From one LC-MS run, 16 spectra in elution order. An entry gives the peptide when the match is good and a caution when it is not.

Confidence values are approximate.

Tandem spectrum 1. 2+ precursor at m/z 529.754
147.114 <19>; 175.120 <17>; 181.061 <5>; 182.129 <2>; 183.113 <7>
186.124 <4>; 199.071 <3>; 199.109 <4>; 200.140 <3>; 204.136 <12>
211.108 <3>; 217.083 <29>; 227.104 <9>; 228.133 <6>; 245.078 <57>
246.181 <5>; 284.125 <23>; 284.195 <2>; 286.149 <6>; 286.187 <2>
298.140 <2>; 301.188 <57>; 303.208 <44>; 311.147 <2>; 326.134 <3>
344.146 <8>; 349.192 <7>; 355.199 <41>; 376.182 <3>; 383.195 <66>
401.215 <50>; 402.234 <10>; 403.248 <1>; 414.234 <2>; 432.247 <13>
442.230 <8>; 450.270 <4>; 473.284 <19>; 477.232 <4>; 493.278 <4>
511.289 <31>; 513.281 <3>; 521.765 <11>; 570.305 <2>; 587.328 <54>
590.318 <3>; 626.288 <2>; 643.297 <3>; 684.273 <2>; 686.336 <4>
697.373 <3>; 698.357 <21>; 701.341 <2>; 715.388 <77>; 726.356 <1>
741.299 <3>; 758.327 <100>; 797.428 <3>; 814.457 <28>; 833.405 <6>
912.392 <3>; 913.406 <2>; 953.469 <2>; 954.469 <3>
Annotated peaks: no assignments
Best match: unassigned
Observed mass: 1057.493 Da

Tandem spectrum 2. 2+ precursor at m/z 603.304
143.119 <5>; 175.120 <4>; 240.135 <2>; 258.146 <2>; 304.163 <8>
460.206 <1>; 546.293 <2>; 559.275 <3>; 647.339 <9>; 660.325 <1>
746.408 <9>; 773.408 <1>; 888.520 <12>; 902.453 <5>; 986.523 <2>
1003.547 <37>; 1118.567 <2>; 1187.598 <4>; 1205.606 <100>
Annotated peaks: 175.120 -> y1 +R | 304.163 -> y2 +E | 546.293 -> y4 +LE | 647.339 -> y5 +T | 746.408 -> y6 +V | 888.520 -> y7 +K[Methyl] | 1003.547 -> y8 +D | 1118.567 -> y9 +D | 460.206 -> b4 | 559.275 -> b5 +V | 660.325 -> b6 +T | 773.408 -> b7 +L | 902.453 -> b8 +E | 986.523 -> y8-17 | 1205.606 -> prec | 258.146 -> int. DK[Methyl]
Best match: SDDK[Methyl]VTLEER
Certainty: 0.90
Competing matches: n/a
Explained intensity: 95% | Observed mass: 1204.593 Da

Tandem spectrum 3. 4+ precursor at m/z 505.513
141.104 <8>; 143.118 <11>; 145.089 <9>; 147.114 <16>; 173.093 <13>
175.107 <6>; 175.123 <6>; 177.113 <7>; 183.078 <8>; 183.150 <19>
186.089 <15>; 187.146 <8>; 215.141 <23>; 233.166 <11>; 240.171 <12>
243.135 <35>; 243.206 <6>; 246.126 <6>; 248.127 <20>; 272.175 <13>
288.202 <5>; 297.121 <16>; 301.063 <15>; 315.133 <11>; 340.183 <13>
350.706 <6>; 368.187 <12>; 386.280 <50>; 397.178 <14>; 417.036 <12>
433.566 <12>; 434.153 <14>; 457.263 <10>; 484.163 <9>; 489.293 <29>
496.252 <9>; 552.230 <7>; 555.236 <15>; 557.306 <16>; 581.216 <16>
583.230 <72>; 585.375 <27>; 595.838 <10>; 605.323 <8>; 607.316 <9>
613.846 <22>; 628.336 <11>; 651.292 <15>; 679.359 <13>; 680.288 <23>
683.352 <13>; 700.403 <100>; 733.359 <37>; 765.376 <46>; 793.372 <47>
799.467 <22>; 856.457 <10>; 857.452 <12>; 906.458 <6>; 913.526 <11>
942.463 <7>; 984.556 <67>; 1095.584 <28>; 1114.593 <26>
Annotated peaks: 147.114 -> y1 +K | 386.280 -> y3 +PK[Methyl] | 585.375 -> y5 +AQ | 700.403 -> y6 +D | 350.706 -> y6(2+) | 799.467 -> y7 +V | 913.526 -> y8 +N | 457.263 -> y8(2+) | 984.556 -> y9 +A | 557.306 -> y10(2+) +E | 613.846 -> y11(2+) +L | 484.163 -> b4 | 583.230 -> b5 +V | 680.288 -> b6 +P | 793.372 -> b7 +I | 906.458 -> b8 +L | 1095.584 -> y10-18 | 555.236 -> a5 | 765.376 -> a7 | 186.089 -> int. AN | 215.141 -> int. LE-28 | 240.171 -> int. PK[Methyl] | 243.135 -> int. LE | 297.121 -> int. EAN-18 | 315.133 -> int. EAN
Best match: GEC[Carbamidomethyl]HVPILEANVDAQPK[Methyl]K
Certainty: 0.85
Competing matches: n/a
Explained intensity: 59% | Observed mass: 2018.023 Da

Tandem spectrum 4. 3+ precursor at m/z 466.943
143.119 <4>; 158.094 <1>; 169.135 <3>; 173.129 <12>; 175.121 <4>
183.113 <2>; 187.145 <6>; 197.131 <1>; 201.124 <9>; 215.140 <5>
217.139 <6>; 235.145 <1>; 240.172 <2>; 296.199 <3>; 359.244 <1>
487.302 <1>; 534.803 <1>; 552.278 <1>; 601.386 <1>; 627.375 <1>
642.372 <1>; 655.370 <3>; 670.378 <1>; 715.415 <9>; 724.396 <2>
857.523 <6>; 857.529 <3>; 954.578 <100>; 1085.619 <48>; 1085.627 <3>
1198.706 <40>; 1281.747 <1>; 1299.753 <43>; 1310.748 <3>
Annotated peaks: 175.121 -> y1 +R | 359.244 -> y3 +LA | 487.302 -> y4 +Q | 715.415 -> y6 +DI | 857.523 -> y7 +K[Methyl] | 954.578 -> y8 +P | 1085.619 -> y9 +M | 1198.706 -> y10 +I | 1299.753 -> y11 +T | 201.124 -> b2 +VT | 158.094 -> y1-17 | 534.803 -> y9-17(2+) | 1281.747 -> y11-18 | 183.113 -> b2-18 | 296.199 -> b3-18 | 173.129 -> a2 | 187.145 -> int. TI-28 | 197.131 -> int. TI-18 | 215.140 -> int. TI | 240.172 -> int. PK[Methyl]
Best match: VTIMPK[Methyl]DIQLAR
Certainty: 0.90
Competing matches: n/a
Explained intensity: 90% | Observed mass: 1397.807 Da

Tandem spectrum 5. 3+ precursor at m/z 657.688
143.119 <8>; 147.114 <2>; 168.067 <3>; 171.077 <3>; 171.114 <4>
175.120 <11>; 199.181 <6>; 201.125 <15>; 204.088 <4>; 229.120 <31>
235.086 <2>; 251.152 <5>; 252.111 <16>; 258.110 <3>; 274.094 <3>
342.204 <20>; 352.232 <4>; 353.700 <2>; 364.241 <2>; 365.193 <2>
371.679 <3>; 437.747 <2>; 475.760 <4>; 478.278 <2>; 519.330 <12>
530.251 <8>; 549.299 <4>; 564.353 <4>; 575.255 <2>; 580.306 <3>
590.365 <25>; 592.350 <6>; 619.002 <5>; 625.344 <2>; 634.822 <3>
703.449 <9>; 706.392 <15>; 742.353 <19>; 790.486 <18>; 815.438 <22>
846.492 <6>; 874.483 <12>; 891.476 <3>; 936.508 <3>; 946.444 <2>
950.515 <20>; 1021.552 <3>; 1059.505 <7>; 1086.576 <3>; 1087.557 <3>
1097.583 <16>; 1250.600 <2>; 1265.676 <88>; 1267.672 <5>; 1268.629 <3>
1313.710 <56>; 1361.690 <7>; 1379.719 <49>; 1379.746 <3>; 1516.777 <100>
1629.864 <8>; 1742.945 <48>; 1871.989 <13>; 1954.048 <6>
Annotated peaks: 175.120 -> y1 +R | 519.330 -> y4 +TTK[Methyl] | 590.365 -> y5 +A | 703.449 -> y6 +L | 352.232 -> y6(2+) | 790.486 -> y7 +S | 950.515 -> y8 +C[Carbamidomethyl] | 475.760 -> y8(2+) | 1097.583 -> y9 +F | 549.299 -> y9(2+) | 1265.676 -> y11 +PA | 1379.719 -> y12 +N | 1516.777 -> y13 +H | 1629.864 -> y14 +L | 815.438 -> y14(2+) | 1742.945 -> y15 +L | 1871.989 -> y16 +E | 936.508 -> y16(2+) | 229.120 -> b2 +VE | 342.204 -> b3 +L | 592.350 -> b5 +LH | 706.392 -> b6 +N | 353.700 -> b6(2+) | 874.483 -> b8 +PA | 437.747 -> b8(2+) | 1021.552 -> b9 +F | 1268.629 -> b11 +C[Carbamidomethyl]S | 1250.600 -> b11-18 | 201.125 -> a2 | 564.353 -> a5 | 846.492 -> a8 | 251.152 -> int. LH | 252.111 -> int. HN | 365.193 -> int. LHN | 478.278 -> int. LLHN
Best match: VELLHNPAFC[Carbamidomethyl]SLATTK[Methyl]R
Certainty: 0.85
Competing matches: n/a
Explained intensity: 77% | Observed mass: 1970.042 Da

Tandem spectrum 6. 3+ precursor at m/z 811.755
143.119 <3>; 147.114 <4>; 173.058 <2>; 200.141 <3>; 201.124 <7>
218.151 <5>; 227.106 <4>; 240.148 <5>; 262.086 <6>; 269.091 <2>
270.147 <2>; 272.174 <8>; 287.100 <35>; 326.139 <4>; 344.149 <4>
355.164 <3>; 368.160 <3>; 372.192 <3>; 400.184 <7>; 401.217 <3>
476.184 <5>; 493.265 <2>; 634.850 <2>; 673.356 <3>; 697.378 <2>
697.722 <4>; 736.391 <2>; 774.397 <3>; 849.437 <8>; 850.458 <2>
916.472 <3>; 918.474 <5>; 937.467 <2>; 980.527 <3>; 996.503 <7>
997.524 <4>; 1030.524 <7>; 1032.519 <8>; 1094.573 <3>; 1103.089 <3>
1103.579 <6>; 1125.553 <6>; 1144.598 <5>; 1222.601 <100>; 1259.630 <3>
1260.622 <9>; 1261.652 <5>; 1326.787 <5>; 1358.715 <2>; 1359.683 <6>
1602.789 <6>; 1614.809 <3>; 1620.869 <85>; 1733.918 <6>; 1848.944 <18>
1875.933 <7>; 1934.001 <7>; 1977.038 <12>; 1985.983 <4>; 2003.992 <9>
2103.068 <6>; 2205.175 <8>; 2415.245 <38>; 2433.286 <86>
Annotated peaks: 147.114 -> y1 +K | 218.151 -> y2 +A | 1326.787 -> y11 | 1733.918 -> y14 +YED | 1848.944 -> y15 +D | 1977.038 -> y16 +K | 697.378 -> y17(3+) +L | 2205.175 -> y18 +D | 1103.089 -> y18(2+) | 344.149 -> b3 +EVD | 1875.933 -> b15 | 2003.992 -> b16 +Q | 2103.068 -> b17 +V | 200.141 -> y2-18 | 916.472 -> y15-17(2+) | 980.527 -> y16-17(2+) | 1094.573 -> y18-17(2+) | 326.139 -> b3-18 | 1985.983 -> b16-18 | 201.124 -> a2 | 2433.286 -> prec
Best match: EVDLKDYEDQQK[Methyl]QLEQVIAK
Certainty: 0.65
Competing matches: EVDLKDYEDQQKQLE[Methyl]QVIAK (0.15)
These differ only in where the modification sits.
Observed mass: 2432.243 Da

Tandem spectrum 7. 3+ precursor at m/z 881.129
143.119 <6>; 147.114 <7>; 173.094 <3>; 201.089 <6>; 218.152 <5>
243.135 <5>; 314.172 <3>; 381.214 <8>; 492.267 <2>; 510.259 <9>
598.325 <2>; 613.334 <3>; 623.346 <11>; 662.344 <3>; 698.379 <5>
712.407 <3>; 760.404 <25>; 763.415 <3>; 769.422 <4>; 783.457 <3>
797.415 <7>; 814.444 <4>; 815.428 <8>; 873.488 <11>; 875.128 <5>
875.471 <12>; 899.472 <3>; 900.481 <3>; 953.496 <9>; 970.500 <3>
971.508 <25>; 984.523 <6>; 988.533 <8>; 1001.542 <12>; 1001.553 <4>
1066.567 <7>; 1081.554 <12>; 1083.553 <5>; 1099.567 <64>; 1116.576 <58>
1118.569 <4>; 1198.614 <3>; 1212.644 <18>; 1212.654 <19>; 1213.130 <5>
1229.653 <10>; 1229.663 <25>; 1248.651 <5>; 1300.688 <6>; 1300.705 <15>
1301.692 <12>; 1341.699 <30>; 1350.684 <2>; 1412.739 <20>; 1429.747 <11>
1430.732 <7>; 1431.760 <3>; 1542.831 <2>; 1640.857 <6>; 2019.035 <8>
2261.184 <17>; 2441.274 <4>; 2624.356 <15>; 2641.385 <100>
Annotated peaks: 147.114 -> y1 +K | 218.152 -> y2 +A | 381.214 -> y3 +Y | 510.259 -> y4 +E | 623.346 -> y5 +L | 760.404 -> y6 +H | 873.488 -> y7 +L | 1001.542 -> y8 +Q | 1116.576 -> y9 +D | 1229.653 -> y10 +I | 1300.688 -> y11 +A | 1429.747 -> y12 +E | 1542.831 -> y13 +L | 2441.274 -> y20 | 814.444 -> y20(3+) | 201.089 -> b2 +EA | 314.172 -> b3 +L | 971.508 -> b8 | 1099.567 -> b9 +Q | 1212.644 -> b10 +L | 1341.699 -> b11 +E | 1412.739 -> b12 +A | 763.415 -> b13(2+) +I | 1640.857 -> b14 +D | 2019.035 -> b17 +QLH | 1066.567 -> b18(2+) +L | 2261.184 -> b19 +E | 984.523 -> y8-17 | 492.267 -> y8-18(2+) | 953.496 -> b8-18 | 1081.554 -> b9-18 | 598.325 -> b10-17(2+) | 662.344 -> b11-18(2+) | 173.094 -> a2 | 875.128 -> prec-18(3+) | 875.471 -> prec-17(3+) | 2641.385 -> prec | 243.135 -> int. LE | 143.119 -> immonium K(ac)
Best match: EALEKTEK[Acetyl]QLEAIDQLHLEYAK
Certainty: 0.90
Competing matches: n/a
Explained intensity: 76% | Observed mass: 2640.365 Da

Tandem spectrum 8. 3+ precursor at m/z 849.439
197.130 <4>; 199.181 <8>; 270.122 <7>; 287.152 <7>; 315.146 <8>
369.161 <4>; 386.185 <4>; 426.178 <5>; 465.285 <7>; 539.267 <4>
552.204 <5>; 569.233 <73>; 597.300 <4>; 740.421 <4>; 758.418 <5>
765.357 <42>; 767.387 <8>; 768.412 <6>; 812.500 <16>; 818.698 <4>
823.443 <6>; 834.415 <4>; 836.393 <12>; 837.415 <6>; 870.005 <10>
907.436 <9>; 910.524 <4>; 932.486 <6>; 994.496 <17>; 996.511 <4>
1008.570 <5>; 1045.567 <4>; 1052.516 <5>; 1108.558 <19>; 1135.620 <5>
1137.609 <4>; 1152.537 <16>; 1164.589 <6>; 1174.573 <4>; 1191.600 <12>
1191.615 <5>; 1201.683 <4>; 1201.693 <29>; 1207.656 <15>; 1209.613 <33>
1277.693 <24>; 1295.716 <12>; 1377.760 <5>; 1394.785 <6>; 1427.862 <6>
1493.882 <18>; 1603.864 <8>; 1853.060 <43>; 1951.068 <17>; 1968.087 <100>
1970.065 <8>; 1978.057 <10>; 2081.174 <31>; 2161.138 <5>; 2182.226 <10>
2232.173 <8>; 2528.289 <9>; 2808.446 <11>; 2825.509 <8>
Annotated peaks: 270.122 -> y2 +NH | 569.233 -> y5 +PSD | 765.357 -> y7 +PV | 836.393 -> y8 +A | 907.436 -> y9 +A | 1152.537 -> y12 +GTS | 2161.138 -> y22 | 2232.173 -> y23 +A | 315.146 -> b2 +QW | 386.185 -> b3 +A | 1295.716 -> b12 | 1394.785 -> b13 +V | 552.204 -> y5-17 | 369.161 -> b3-17 | 426.178 -> b4-17 | 539.267 -> b5-17 | 1135.620 -> b10-18 | 1207.656 -> b11-17 | 1377.760 -> b13-17 | 768.412 -> b15-17(2+) | 287.152 -> a2 | 197.130 -> int. PV
Best match: QWAGLVEK[Methyl]VQAAVGTSAAPVPSDNH
Certainty: 0.35
Competing matches: n/a
Observed mass: 2545.295 Da

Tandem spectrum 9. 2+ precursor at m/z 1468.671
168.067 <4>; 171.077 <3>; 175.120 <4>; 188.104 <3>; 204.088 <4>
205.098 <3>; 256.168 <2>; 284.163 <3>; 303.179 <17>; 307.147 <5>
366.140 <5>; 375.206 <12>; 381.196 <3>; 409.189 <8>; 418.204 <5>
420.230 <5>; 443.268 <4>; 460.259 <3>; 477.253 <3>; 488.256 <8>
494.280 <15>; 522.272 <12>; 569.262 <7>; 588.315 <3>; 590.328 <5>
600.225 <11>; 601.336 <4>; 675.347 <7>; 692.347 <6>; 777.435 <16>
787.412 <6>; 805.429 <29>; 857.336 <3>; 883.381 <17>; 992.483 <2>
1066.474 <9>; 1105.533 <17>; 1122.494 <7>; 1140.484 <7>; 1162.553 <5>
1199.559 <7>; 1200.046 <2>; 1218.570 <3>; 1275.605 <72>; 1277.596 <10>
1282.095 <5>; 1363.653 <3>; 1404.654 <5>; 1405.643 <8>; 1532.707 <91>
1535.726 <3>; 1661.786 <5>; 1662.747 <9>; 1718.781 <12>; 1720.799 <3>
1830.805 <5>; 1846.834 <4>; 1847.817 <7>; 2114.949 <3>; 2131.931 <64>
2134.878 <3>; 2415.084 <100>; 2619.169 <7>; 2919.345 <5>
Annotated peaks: 175.120 -> y1 +R | 303.179 -> y3 +GA | 418.204 -> y4 +D | 588.315 -> y6 +GI | 675.347 -> y7 +S | 992.483 -> y10 +P[Oxidation]GF | 1105.533 -> y11 +P[Oxidation] | 1162.553 -> y12 +G | 1532.707 -> y16 | 1718.781 -> y18 +GE | 1846.834 -> y19 +Q | 2131.931 -> y22 +P[Oxidation]GD | 1066.474 -> y22(2+) | 2415.084 -> y25 +P[Oxidation]GL | 2619.169 -> y27 +GF | 205.098 -> b2 +GF | 375.206 -> b4 +IG | 522.272 -> b5 +F | 692.347 -> b7 +P[Oxidation]G | 805.429 -> b8 +L | 1218.570 -> b12 | 1275.605 -> b13 +G | 1404.654 -> b14 +E | 2114.949 -> b22 | 787.412 -> b8-18 | 494.280 -> a5 | 777.435 -> a8 | 171.077 -> int. P[Oxidation]G | 284.163 -> int. P[Oxidation]GL | 569.262 -> int. P[Oxidation]GLP[Oxidation]GD | 600.225 -> int. P[Oxidation]GDQGE
Best match: GFIGFP[Oxidation]GLP[Oxidation]GDQGEP[Oxidation]GSP[Oxidation]GP[Oxidation]P[Oxidation]GFSGIDGAR
Certainty: 0.75
Competing matches: n/a
Observed mass: 2935.327 Da

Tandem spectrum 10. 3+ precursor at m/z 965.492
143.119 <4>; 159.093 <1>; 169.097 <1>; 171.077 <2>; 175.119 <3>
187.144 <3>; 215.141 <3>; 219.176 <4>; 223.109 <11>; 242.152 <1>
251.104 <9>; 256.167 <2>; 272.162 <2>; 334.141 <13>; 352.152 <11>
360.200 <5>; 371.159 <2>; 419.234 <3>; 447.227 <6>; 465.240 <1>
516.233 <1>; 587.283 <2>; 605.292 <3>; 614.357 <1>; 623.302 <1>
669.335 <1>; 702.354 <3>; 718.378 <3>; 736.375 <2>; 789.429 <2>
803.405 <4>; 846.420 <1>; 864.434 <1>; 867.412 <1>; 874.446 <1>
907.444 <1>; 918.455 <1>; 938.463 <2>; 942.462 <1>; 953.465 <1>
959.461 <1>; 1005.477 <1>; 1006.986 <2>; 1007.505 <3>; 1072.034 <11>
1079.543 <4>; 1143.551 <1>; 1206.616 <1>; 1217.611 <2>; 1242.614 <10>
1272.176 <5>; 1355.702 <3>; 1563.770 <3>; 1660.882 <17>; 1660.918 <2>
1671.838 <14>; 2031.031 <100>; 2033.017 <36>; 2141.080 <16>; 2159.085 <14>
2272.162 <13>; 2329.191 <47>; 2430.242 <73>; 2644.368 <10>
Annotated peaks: 175.119 -> y1 +R | 360.200 -> y3 +NA | 702.354 -> y6 +LND | 803.405 -> y7 +T | 1079.543 -> y9 +LY | 1242.614 -> y10 +Y | 1355.702 -> y11 +I | 1660.882 -> y13 +YK[Methyl] | 2031.031 -> y17 | 2159.085 -> y18 +Q | 2272.162 -> y19 +L | 2329.191 -> y20 +G | 2430.242 -> y21 +T | 1272.176 -> y22(2+) +I | 2644.368 -> y23 +T | 251.104 -> b2 +SY | 352.152 -> b3 +T | 465.240 -> b4 +I | 623.302 -> b6 +TG | 1007.505 -> y17-17(2+) | 2141.080 -> y18-18 | 1206.616 -> y21-18(2+) | 334.141 -> b3-18 | 447.227 -> b4-18 | 605.292 -> b6-18 | 718.378 -> b7-18 | 223.109 -> a2 | 187.144 -> int. TI-28 | 215.141 -> int. TI | 242.152 -> int. LQ | 272.162 -> int. ITG | 371.159 -> int. PGTD
Best match: SYTITGLQPGTDYK[Methyl]IYLYTLNDNAR
Certainty: 0.85
Competing matches: n/a
Explained intensity: 78% | Observed mass: 2893.454 Da

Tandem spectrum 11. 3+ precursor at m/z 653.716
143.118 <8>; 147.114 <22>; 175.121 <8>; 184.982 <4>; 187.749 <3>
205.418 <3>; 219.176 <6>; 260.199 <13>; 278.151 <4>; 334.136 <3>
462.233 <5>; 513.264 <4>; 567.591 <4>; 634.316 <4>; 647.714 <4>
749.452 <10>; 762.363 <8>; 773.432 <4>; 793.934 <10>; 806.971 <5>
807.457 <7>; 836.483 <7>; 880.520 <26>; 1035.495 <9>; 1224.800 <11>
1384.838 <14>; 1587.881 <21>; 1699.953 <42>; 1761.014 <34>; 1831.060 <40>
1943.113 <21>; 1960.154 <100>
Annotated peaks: 147.114 -> y1 +K | 260.199 -> y2 +I | 1224.800 -> y11 | 1384.838 -> y12 +C[Carbamidomethyl] | 749.452 -> y13(2+) +I | 806.971 -> y14(2+) +D | 880.520 -> y15(2+) +F | 1831.060 -> y16 +A | 462.233 -> b4 | 793.934 -> b14(2+) | 1699.953 -> b15 +L | 647.714 -> prec-18(3+)
Best match: KAFDIC[Carbamidomethyl]PLVK[Methyl]IDTALIK
Certainty: 0.70
Competing matches: KAFDIC[Carbamidomethyl]PLVKID[Methyl]TALIK (0.10)
These differ only in where the modification sits.
Observed mass: 1958.126 Da

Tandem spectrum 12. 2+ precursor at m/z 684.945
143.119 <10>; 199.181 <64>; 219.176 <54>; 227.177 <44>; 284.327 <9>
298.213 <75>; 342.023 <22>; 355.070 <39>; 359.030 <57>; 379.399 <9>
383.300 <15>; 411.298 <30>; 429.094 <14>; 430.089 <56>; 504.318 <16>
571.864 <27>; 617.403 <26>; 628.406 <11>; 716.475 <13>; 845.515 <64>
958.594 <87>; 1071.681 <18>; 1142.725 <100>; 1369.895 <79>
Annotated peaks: 504.318 -> y4 | 617.403 -> y5 +L | 716.475 -> y6 +V | 845.515 -> y7 +E | 958.594 -> y8 +L | 1071.681 -> y9 +L | 1142.725 -> y10 +A | 571.864 -> y10(2+) | 628.406 -> y11(2+) +I | 227.177 -> b2 +LI | 298.213 -> b3 +A | 411.298 -> b4 +L | 199.181 -> a2
Best match: LIALLEVLSQK[Methyl]K
Certainty: 0.45
Competing matches: LIALLEVLSQKK[Methyl] (0.40)
These differ only in where the modification sits.
Observed mass: 1367.875 Da

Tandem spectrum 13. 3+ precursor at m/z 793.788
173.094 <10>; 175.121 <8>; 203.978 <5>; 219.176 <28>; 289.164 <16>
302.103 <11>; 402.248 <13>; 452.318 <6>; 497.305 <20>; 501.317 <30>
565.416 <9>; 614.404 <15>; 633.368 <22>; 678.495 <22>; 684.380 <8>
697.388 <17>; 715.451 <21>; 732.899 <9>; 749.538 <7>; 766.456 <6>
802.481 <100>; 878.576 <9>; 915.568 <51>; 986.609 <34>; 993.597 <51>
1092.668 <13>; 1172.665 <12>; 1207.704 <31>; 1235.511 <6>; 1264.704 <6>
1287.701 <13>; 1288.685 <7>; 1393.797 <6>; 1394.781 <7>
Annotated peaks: 175.121 -> y1 +R | 289.164 -> y2 +N | 402.248 -> y3 +L | 501.317 -> y4 +V | 614.404 -> y5 +L | 715.451 -> y6 +T | 802.481 -> y7 +S | 915.568 -> y8 +L | 986.609 -> y9 +A | 1172.665 -> y11 +GE | 1287.701 -> y12 +D | 452.318 -> b4 | 565.416 -> b5 +I | 678.495 -> b6 +I | 749.538 -> b7 +A | 878.576 -> b8 +E | 993.597 -> b9 +D | 497.305 -> b9(2+) | 1092.668 -> b10 +V | 1207.704 -> b11 +D | 1264.704 -> b12 +G | 697.388 -> b13(2+) +E | 732.899 -> b14(2+) +A | 302.103 -> int. DGE
Best match: K[Methyl]PLVIIAEDVDGEALSTLVLNR
Certainty: 0.85
Competing matches: n/a
Explained intensity: 83% | Observed mass: 2378.342 Da

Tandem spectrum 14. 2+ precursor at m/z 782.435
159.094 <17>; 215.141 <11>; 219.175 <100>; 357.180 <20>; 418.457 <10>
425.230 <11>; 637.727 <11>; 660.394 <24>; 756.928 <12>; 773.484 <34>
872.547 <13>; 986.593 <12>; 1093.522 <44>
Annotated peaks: 660.394 -> y6 | 773.484 -> y7 +I | 872.547 -> y8 +V | 986.593 -> y9 +N | 215.141 -> b2 +LT
Best match: LTTDFNVIVE[Methyl]ALSK
Certainty: 0.25
Competing matches: LTTDFNVIVEALSK[Methyl] (0.10)
These differ only in where the modification sits.
Observed mass: 1562.855 Da

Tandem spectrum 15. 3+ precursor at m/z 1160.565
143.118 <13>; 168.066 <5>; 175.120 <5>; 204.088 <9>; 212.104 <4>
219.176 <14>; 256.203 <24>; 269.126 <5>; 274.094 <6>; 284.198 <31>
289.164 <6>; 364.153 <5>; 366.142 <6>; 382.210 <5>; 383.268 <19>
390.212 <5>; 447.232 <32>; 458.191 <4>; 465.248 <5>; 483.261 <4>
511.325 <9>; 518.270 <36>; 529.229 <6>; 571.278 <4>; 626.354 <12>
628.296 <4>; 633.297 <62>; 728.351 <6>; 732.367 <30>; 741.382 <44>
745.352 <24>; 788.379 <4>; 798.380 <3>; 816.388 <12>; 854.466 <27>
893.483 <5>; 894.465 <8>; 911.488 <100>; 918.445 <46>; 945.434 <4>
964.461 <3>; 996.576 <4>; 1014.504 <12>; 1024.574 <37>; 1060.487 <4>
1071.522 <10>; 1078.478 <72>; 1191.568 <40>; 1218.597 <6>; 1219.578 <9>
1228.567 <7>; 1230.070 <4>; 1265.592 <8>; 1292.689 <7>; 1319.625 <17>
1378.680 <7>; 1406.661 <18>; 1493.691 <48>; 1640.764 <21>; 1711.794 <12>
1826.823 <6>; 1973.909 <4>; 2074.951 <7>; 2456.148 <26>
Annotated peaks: 175.120 -> y1 +R | 289.164 -> y2 +N | 390.212 -> y3 +T | 447.232 -> y4 +G | 518.270 -> y5 +A | 633.297 -> y6 +D | 732.367 -> y7 +V | 918.445 -> y8 +W | 1078.478 -> y9 +C[Carbamidomethyl] | 1191.568 -> y10 +L | 1319.625 -> y11 +Q | 1406.661 -> y12 +S | 1493.691 -> y13 +S | 1640.764 -> y14 +F | 1711.794 -> y15 +A | 1826.823 -> y16 +D | 1973.909 -> y17 +F | 2074.951 -> y18 +T | 2456.148 -> y22 | 1228.567 -> y22(2+) | 284.198 -> b2 +[Carbamidomethyl]-IL | 383.268 -> b3 +V | 511.325 -> b4 +Q | 626.354 -> b5 +D | 741.382 -> b6 +D | 854.466 -> b7 +L | 911.488 -> b8 +G | 1024.574 -> b9 +L | 1292.689 -> b12 +PNG | 1219.578 -> y22-18(2+) | 893.483 -> b8-18 | 894.465 -> b8-17 | 143.118 -> a1 | 256.203 -> a2 | 996.576 -> a9 | 212.104 -> int. PN | 269.126 -> int. PNG | 364.153 -> int. TFD | 382.210 -> int. GLPN | 458.191 -> int. VQDD | 483.261 -> int. PNGLT
Best match: [Carbamidomethyl]-ILVQDDLGLPNGLTFDAFSSQLC[Carbamidomethyl]WVDAGTNR
Certainty: 0.65
Competing matches: n/a
Observed mass: 3478.673 Da

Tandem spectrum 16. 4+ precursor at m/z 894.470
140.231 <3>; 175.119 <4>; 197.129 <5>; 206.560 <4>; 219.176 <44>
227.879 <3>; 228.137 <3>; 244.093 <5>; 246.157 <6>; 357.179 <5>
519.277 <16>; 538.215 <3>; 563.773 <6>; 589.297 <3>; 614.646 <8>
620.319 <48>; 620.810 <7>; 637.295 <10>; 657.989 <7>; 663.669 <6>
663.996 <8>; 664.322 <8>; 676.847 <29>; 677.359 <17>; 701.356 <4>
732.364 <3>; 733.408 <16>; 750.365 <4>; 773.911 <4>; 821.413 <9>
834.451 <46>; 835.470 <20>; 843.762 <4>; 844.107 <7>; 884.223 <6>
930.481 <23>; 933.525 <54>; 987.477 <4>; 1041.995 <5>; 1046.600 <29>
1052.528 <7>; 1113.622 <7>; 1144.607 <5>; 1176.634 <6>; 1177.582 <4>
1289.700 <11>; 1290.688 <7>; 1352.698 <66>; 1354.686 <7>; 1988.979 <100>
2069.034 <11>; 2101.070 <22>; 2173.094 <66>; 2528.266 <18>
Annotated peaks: 175.119 -> y1 +R | 246.157 -> y2 +A | 519.277 -> y4 +C[Carbamidomethyl]L | 620.319 -> y5 +T | 733.408 -> y6 +L | 834.451 -> y7 +T | 933.525 -> y8 +V | 1046.600 -> y9 +L | 1289.700 -> y11 +NE | 563.773 -> b10(2+) | 1352.698 -> b12 +LL | 676.847 -> b12(2+) | 773.911 -> b14(2+) +PP | 930.481 -> b17(2+) +PSE | 1988.979 -> b18 +E | 663.669 -> b18(3+) | 701.356 -> b19(3+) +L | 2173.094 -> b20 +A | 843.762 -> b23(3+) +LNE | 228.137 -> int. LN | 244.093 -> int. NE | 357.179 -> int. LNE
Best match: SGN[Deamidated]TFRPEVHLLPPPSEELALNELVTLTC[Carbamidomethyl]LAR
Certainty: 0.85
Competing matches: n/a
Explained intensity: 66% | Observed mass: 3573.851 Da

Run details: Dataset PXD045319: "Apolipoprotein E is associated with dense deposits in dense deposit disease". Sampled organism(s): Homo sapiens. Sample conditions: material: laser-microdissected glomeruli (FFPE kidney biopsy); clinical group: dense deposit disease. Protein cleavage by trypsin.